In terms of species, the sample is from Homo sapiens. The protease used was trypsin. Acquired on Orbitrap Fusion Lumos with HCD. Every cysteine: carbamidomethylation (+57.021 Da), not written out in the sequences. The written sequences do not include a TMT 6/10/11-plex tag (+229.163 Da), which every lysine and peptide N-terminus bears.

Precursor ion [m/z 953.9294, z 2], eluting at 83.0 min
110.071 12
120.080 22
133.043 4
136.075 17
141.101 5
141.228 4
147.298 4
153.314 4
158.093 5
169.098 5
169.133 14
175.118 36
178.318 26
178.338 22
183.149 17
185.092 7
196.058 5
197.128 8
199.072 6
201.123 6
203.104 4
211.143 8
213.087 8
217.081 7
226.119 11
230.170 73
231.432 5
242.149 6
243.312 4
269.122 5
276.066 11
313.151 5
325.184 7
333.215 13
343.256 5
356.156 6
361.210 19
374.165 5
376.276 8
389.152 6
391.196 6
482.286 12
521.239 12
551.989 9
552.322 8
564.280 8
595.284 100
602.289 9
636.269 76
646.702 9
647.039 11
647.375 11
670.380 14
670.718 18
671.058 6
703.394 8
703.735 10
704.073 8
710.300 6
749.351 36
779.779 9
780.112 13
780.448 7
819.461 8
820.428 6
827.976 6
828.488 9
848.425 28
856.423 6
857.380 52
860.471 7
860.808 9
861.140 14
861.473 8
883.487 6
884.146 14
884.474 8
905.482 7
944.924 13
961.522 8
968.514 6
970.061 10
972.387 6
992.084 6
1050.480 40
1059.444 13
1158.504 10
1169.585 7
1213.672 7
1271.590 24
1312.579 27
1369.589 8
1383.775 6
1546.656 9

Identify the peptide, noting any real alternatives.
MCDLVSDFDGFSER - almost certain, 99%

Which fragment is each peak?
y1 at 175.118 | y3 at 391.196 | y5 at 595.284 | y6 at 710.300 | y7 at 857.380 | y8 at 972.387 | y9 at 1059.444 | y10 at 1158.504 | y11 at 1271.590 | y13 at 1546.656 | b1 at 361.210 | b2 at 521.239 | b3 at 636.269 | b4 at 749.351 | b5 at 848.425 | b7 at 1050.480 | b9 at 1312.579 | b10 at 1369.589 | y1-NH3 at 158.093 | y3-NH3 at 374.165 | a1 at 333.215 | a5 at 820.428 | prec-H2O^2+ at 944.924 | int SE-H2O at 199.072 | int SE at 217.081 | int CD at 276.066 | int CDL at 389.152 | immonium F at 120.080 | immonium C(cam) at 133.043 | whole tag at 230.170

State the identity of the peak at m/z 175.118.
The peak at m/z 175.118 is assigned to y1, which represents the last residue (R), charge 1+.

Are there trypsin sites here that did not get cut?
None were missed.